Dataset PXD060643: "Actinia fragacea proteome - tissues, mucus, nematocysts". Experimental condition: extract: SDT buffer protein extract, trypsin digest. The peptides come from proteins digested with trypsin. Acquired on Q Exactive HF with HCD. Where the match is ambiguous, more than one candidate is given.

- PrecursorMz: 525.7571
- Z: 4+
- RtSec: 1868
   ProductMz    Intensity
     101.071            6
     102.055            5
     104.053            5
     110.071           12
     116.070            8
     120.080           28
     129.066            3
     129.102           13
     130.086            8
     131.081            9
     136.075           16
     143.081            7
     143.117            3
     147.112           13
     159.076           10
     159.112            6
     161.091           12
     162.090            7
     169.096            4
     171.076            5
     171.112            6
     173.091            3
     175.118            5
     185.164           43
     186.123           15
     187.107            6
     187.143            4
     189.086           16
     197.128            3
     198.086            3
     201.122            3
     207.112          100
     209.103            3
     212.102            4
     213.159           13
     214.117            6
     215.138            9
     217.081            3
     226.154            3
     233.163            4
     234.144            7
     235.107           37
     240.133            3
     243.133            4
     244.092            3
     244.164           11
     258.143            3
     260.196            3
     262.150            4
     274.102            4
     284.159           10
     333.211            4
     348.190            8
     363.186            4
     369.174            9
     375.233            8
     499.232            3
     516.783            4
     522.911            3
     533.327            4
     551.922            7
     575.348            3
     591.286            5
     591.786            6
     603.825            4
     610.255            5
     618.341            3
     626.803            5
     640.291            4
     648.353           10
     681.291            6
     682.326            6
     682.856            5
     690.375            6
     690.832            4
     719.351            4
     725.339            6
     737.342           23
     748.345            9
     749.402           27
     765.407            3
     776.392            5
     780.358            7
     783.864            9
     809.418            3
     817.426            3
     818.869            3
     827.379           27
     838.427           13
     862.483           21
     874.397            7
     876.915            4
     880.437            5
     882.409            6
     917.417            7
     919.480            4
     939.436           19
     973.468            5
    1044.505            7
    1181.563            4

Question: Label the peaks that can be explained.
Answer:
207.112: a(2)
185.164: internal-LV-CO
235.107: b(2)
120.080: immonium F
827.379: y(15)++
737.342: y(6)
189.086: internal-SE-CO
136.075: immonium Y
147.112: y(1)
213.159: internal-LV
129.102: y(1)-H2O
110.071: immonium H
159.076: internal-SA
369.174: y(6)++
131.081: internal-SA-CO
748.345: y(13)++
783.864: y(14)++
348.190: b(3)
130.086: y(1)-NH3
551.922: y(15)+++
1044.505: y(9)
874.397: y(7)
159.112: internal-VS-CO
187.107: internal-VS
591.786: y(10)++ isotope
171.112: internal-AV
101.071: immonium Q
591.286: y(10)++
626.803: y(11)++
973.468: y(8)
102.055: immonium E
690.832: y(12)++
274.102: internal-SAD
640.291: y(5)
363.186: y(3)
169.096: internal-VS-H2O
212.102: internal-PN
876.915: y(16)++
1181.563: y(10)
258.143: y(2)-H2O
522.911: y(14)+++
173.091: y(3)-H2O++
818.869: y(15)-NH3++
143.117: internal-AV-CO
209.103: internal-AH
244.092: internal-DQ
217.081: internal-SE
499.232: y(13)+++

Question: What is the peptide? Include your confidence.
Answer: SFLVSADQAHAVHPNYSEK [very high]